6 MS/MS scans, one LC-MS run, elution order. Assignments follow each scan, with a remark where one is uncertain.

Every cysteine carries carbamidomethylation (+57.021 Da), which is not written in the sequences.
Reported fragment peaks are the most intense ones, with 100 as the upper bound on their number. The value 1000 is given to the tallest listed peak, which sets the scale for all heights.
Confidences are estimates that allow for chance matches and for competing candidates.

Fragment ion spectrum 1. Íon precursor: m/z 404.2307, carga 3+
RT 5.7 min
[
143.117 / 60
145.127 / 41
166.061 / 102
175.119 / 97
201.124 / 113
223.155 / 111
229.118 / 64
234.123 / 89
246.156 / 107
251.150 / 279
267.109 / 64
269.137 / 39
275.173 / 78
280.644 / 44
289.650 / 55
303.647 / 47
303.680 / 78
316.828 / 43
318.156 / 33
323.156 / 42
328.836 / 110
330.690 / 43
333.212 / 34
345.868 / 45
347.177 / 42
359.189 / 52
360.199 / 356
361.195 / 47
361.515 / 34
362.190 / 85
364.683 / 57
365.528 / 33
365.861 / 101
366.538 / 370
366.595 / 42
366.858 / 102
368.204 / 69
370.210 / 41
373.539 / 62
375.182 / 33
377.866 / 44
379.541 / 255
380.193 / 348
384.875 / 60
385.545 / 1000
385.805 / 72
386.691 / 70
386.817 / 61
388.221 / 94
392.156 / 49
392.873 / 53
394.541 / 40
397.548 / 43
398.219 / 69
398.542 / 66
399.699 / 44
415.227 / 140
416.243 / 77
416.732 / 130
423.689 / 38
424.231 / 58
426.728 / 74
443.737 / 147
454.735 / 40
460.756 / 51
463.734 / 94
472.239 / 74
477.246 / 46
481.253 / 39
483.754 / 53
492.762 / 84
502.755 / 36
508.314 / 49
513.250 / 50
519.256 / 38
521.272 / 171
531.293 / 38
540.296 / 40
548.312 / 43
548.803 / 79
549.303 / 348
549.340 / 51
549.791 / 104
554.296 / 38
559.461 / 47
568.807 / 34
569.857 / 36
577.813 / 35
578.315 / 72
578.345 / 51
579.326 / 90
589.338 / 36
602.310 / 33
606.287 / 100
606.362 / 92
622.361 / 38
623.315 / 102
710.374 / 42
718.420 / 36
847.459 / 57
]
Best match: no reliable match

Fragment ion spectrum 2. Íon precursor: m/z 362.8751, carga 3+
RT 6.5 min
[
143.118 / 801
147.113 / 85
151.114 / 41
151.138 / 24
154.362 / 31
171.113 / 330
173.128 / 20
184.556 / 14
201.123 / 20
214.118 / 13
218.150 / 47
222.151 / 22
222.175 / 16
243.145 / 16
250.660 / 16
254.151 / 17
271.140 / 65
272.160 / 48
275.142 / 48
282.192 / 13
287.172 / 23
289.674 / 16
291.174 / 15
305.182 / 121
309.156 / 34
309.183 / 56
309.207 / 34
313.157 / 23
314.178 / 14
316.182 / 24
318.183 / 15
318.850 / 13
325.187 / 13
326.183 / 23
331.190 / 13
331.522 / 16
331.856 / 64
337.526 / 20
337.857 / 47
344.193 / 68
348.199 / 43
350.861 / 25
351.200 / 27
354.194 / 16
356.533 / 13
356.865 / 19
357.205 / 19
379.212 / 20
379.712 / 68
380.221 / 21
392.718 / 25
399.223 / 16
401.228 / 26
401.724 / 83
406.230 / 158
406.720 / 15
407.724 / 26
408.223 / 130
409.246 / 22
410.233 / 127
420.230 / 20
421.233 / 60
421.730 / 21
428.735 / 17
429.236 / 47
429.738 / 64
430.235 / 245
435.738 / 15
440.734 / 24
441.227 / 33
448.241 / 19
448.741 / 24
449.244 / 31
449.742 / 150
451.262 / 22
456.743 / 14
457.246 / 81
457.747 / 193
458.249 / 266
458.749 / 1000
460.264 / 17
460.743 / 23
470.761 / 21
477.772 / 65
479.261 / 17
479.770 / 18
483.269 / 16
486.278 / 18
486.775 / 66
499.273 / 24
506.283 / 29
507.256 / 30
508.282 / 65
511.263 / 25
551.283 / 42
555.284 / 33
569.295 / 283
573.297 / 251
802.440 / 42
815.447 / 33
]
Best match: not identified

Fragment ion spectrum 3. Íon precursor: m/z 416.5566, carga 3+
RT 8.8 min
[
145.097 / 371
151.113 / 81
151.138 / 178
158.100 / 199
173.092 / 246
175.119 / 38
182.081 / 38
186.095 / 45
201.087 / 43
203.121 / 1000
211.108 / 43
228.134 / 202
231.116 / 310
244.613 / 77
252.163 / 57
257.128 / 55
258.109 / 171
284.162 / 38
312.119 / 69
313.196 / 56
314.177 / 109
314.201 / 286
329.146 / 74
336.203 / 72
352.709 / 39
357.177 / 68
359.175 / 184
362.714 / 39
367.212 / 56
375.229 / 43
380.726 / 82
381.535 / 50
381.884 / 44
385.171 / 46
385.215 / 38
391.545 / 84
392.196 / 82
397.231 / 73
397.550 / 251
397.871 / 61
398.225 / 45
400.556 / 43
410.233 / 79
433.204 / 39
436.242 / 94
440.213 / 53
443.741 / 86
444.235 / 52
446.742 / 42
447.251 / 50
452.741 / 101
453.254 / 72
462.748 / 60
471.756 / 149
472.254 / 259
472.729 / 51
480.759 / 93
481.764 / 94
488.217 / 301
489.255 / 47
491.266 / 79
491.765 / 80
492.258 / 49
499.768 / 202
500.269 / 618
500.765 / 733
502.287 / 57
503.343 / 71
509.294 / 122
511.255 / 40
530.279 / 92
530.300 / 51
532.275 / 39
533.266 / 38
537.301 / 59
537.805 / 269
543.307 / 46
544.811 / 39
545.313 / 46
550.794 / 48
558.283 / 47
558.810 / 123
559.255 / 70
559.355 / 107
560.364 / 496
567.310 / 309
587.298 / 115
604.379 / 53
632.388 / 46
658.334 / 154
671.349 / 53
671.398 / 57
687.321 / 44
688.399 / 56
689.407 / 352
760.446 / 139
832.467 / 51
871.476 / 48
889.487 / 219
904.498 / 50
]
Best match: unassigned

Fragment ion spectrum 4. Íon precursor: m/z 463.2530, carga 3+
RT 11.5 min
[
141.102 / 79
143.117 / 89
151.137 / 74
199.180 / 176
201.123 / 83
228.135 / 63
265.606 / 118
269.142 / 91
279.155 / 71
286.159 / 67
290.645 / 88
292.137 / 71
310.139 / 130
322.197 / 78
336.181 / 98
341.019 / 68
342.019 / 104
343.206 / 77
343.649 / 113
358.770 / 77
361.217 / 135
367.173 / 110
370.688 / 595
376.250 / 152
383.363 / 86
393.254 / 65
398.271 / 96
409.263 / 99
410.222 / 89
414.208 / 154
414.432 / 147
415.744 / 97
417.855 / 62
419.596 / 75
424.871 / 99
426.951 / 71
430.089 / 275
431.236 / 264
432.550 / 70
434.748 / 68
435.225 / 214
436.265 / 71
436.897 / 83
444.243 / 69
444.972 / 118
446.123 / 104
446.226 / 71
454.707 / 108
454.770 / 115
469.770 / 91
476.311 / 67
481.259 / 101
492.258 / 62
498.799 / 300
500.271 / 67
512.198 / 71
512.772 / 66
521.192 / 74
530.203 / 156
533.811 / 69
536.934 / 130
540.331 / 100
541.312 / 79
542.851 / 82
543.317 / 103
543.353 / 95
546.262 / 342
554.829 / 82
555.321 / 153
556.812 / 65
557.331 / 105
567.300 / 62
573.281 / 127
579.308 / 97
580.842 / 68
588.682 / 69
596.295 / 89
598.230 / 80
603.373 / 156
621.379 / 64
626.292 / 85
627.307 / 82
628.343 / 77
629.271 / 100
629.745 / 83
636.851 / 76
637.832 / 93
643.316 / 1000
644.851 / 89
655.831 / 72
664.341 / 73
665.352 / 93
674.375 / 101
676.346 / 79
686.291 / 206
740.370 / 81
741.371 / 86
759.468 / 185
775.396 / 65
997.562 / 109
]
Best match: unknown

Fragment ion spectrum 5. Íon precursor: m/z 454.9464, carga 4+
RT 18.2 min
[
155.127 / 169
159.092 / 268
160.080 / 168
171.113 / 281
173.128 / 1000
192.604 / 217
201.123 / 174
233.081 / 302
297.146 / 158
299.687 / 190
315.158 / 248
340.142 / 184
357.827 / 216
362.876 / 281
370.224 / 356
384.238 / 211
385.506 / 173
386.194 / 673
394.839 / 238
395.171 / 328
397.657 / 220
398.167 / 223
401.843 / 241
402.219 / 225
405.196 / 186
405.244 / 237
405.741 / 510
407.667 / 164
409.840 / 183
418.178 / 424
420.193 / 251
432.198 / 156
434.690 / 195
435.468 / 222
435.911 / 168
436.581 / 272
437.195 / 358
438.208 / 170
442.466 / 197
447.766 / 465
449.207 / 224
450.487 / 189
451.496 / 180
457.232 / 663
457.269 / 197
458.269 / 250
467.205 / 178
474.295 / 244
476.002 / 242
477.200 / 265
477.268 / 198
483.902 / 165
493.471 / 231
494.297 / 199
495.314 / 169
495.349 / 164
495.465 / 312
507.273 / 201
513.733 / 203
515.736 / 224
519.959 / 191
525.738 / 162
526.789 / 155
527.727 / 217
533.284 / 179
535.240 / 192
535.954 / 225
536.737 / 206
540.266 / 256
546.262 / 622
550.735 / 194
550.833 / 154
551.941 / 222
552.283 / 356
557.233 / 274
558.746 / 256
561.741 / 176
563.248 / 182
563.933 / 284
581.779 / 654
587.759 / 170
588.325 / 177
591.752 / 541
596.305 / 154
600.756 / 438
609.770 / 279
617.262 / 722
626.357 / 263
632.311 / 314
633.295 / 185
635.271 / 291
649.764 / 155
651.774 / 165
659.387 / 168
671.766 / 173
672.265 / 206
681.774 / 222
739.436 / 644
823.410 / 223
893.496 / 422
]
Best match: MTWHVHCFTCAACK(+8), 75%
Fragment matches:
m/z 155.127: y1
m/z 315.158: y2
m/z 386.194: y3
m/z 457.232: y4
m/z 617.262: y5
m/z 600.756: b9 2+
m/z 297.146: y2-H2O
m/z 591.752: b9-H2O 2+
m/z 671.766: b10-H2O 2+
m/z 159.092: imm W
m/z 672.265: b10-H2O 2+ M+1

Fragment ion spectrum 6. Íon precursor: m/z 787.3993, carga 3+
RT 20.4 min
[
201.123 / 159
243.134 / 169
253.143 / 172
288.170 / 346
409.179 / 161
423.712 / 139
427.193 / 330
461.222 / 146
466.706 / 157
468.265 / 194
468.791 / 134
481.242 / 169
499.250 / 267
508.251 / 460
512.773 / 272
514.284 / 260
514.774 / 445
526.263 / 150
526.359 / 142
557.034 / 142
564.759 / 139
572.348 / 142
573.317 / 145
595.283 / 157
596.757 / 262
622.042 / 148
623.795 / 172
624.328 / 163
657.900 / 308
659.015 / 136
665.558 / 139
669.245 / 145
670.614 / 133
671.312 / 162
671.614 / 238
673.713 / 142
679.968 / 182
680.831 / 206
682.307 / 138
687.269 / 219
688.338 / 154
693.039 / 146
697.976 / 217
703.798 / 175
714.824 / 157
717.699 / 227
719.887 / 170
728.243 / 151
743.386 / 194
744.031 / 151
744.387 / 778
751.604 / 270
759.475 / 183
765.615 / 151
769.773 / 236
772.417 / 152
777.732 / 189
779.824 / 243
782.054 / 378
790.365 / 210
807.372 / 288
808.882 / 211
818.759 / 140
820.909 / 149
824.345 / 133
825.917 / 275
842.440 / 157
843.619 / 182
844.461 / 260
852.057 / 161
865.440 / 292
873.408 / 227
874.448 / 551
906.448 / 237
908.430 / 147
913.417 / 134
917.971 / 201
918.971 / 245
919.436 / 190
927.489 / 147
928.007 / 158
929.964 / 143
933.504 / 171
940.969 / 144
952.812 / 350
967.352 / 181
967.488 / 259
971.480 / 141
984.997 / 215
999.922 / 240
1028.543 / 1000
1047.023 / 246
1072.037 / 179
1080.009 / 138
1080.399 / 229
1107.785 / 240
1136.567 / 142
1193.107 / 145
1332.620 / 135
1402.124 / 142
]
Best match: GGPGSAVSPYPTFNPSSDVAALHK(+4), 60%
Fragment matches:
m/z 744.387: y14 2+
m/z 825.917: y15 2+
m/z 874.448: y16 2+
m/z 917.971: y17 2+
m/z 967.488: y18 2+
m/z 427.193: b6
m/z 526.263: b7
m/z 873.408: b10
m/z 1332.620: b14
m/z 865.440: y16-H2O 2+
m/z 409.179: b6-H2O
m/z 508.251: b7-H2O
m/z 595.283: b8-H2O

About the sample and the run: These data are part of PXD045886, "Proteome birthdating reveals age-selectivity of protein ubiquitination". The sample was prepared from Homo sapiens. The study develops proteome birthdating, which barcodes proteins by their time of synthesis with NeuCode isotopic lysine labels, to measure turnover and the age distribution of ubiquitinated proteins in human cells. These two runs are vehicle (DMSO) treated replicates. Conditions of this sample: treatment: vehicle (DMSO). Protease used: trypsin. Peptides were fragmented with HCD and the spectra were recorded on Orbitrap Fusion Lumos.